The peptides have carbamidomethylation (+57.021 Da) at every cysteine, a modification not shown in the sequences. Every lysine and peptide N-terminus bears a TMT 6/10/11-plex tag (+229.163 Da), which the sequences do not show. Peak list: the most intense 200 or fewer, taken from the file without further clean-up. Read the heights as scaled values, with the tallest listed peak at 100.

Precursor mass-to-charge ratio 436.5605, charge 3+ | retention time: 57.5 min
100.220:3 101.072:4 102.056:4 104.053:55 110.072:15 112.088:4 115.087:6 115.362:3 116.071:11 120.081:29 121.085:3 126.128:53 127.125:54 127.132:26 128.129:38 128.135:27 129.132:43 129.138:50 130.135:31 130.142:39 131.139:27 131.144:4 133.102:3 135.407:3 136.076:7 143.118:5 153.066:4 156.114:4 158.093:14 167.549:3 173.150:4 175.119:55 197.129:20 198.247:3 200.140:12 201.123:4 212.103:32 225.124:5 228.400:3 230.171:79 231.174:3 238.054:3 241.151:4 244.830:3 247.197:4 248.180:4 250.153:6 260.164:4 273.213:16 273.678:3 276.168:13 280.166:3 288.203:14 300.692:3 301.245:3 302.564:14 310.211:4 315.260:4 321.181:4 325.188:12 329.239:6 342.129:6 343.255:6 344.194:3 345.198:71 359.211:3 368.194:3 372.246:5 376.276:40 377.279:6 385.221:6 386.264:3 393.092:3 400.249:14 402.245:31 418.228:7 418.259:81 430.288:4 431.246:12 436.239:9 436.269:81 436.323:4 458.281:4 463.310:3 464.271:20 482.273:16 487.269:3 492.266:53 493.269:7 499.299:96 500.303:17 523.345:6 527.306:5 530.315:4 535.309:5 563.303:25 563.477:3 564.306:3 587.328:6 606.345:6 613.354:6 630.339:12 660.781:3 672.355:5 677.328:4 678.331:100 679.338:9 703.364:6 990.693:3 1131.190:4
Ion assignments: [(104.053, "M immonium"), (112.088, "R-NH3 immonium"), (120.081, "F immonium"), (121.085, "F immonium isotope"), (126.128, "reporter"), (127.125, "reporter"), (127.132, "reporter"), (128.129, "reporter"), (128.135, "reporter"), (129.132, "reporter"), (129.138, "reporter"), (130.135, "reporter"), (130.142, "reporter"), (131.139, "reporter"), (131.144, "reporter"), (158.093, "y1-NH3"), (175.119, "y1"), (212.103, "PN internal"), (230.171, "whole tag"), (231.174, "whole tag isotope"), (250.153, "y4^2"), (288.203, "y2"), (325.188, "PNL internal"), (345.198, "b1"), (385.221, "y3-NH3"), (402.245, "y3"), (464.271, "a2"), (482.273, "y4-NH3"), (492.266, "b2"), (493.269, "b2 isotope"), (499.299, "y4"), (500.303, "y4 isotope"), (535.309, "a3"), (563.303, "b3"), (564.306, "b3 isotope"), (630.339, "y5"), (678.331, "b4"), (679.338, "b4 isotope")]
Sequence: DFADMPNLR
Reliability: 99%
Alternative assignments: -
PTMs: only the fixed ones | Elemental formula: C54[13C]4H91N14[15N]O17S | Calculated monoisotopic mass: 1306.6543 Da | Matched intensity: 67% | Bonds covered: 8 of 8 | Source protein: Mimecan (Ogn, Q62000) | Location: 138-146 | Protein's organism: Mus musculus | Observed mass: 1306.660 Da | Residues the ladder does not order: none

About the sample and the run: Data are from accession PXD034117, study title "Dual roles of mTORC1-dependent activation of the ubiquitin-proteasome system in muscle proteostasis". Derived from Mus musculus. The sample: material: skeletal muscle. Digestion protease: trypsin. MS used: Q Exactive HF.